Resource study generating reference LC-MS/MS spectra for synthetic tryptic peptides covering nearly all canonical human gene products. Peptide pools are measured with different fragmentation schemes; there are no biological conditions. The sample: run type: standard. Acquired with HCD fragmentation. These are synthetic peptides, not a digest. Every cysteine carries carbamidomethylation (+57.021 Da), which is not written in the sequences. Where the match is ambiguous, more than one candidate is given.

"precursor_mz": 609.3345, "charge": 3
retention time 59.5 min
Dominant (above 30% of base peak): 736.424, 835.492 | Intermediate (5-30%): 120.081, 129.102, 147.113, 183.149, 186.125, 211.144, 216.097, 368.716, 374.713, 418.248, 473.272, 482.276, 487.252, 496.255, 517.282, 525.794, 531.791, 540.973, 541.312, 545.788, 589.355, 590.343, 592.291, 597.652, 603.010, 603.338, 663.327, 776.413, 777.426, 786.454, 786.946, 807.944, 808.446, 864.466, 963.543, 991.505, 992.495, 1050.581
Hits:
* GKQMFALSQVFTDLLK (0.99)
Mods: none; Intensity explained: 64%; Neutral mass: 1824.982 Da
Assignments:
120.081,Imm-F
129.102,y1-H2O
147.113,y1
186.125,b2
216.097,int. SQ
368.716,y6^2+
418.248,y7^2+
473.272,y8-H2O^2+
482.276,y8^2+
487.252,b9-H2O^2+
496.255,b9^2+
517.282,y9-NH3^2+
525.794,y9^2+
545.788,b10^2+
589.355,y5
592.291,b5
663.327,b6
736.424,y6
776.413,b7
835.492,y7
963.543,y8
991.505,b9
1050.581,y9